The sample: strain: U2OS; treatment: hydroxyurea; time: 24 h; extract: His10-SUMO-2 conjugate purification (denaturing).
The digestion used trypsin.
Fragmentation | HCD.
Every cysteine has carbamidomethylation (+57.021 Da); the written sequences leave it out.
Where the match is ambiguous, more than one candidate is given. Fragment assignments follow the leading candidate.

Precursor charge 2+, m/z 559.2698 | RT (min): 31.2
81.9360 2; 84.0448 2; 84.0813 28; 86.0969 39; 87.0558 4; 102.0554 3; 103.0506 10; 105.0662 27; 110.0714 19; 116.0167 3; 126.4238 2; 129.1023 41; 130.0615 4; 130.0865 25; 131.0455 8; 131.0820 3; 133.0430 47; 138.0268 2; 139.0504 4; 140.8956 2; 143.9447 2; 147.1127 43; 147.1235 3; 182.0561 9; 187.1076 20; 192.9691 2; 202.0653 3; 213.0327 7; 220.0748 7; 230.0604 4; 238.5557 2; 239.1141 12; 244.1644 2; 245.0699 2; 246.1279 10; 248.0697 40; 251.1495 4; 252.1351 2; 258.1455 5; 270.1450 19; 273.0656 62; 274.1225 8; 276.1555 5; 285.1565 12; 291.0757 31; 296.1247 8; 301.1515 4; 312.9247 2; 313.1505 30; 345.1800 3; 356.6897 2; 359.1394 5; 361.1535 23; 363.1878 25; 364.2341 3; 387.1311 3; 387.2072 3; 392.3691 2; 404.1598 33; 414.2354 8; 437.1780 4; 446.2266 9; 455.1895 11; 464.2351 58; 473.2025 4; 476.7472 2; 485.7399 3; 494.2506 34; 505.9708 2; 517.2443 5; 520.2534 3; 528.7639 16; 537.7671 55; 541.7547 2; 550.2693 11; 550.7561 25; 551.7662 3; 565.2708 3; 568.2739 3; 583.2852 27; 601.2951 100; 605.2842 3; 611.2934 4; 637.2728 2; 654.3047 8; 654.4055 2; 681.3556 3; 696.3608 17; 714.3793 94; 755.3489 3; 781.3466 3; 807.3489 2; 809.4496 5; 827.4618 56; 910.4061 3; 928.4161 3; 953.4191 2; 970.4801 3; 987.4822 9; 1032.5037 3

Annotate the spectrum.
{"147.1127": "y1", "276.1555": "y2", "363.1878": "y3", "464.2351": "y4", "601.2951": "y5", "301.1515": "y5^2", "714.3793": "y6", "827.4618": "y7", "414.2354": "y7^2", "494.2506": "y8^2", "131.0455": "b1", "291.0757": "b2", "404.1598": "b3", "517.2443": "b4", "654.3047": "b5", "755.3489": "b6", "129.1023": "y1-H2O", "130.0865": "y1-NH3", "258.1455": "y2-H2O", "345.1800": "y3-H2O", "446.2266": "y4-H2O", "583.2852": "y5-H2O", "809.4496": "y7-H2O", "485.7399": "y8-NH3^2", "273.0656": "b2-H2O", "953.4191": "b8-H2O", "103.0506": "a1", "550.2693": "parent-H2O^2", "550.7561": "parent-NH3^2", "239.1141": "internal HT", "246.1279": "internal CL-CO", "251.1495": "internal IH", "274.1225": "internal CL", "364.2341": "internal LIH", "387.2072": "internal CLI", "455.1895": "internal HTSE", "84.0448": "immonium E-H2O", "84.0813": "immonium K-NH3", "86.0969": "immonium L/I", "102.0554": "immonium E", "110.0714": "immonium H", "133.0430": "immonium C(cam)"}

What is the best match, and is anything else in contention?
[Carbamyl]-SCLIHTSEK (prob. 99%)

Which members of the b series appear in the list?
b1, b2, b3, b4, b5 and b6.

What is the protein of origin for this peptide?
Zinc transporter ZIP6 (SLC39A6, Q13433), residues 302 to 310.

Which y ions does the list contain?
y1, y2, y3, y4, y5, y6, y7 and y8.